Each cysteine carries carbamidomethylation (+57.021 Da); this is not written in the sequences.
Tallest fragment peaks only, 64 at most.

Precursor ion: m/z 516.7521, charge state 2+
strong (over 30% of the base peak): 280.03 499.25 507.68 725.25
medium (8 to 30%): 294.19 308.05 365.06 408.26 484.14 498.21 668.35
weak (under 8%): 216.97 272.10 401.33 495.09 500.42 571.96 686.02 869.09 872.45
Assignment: CFGFINFK, probability 99%
Modifications: only the fixed ones | Calculated mass: 1031.4899 Da | Mass error: -0.2 ppm | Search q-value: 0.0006 | Order not shown by the fragments: F4-I5, F7-K8
Peaks accounted for: 725.25 is y6; 507.68 is p-18^2; 280.03 is a2; 408.26 is y3; 308.05 is b2; 365.06 is b3; 294.19 is y2; 484.14 is a4; 668.35 is y5; 495.09 is b4-17; 872.45 is y7

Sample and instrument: Organism of origin: Oryza sativa. Conditions of this sample: material: undifferentiated cultured cells; extract: tryptic digest. Protease for the digest: trypsin. For these measurements the instrument was LTQ Orbitrap. Low-resolution MS/MS; allow 0.5 m/z on fragment masses.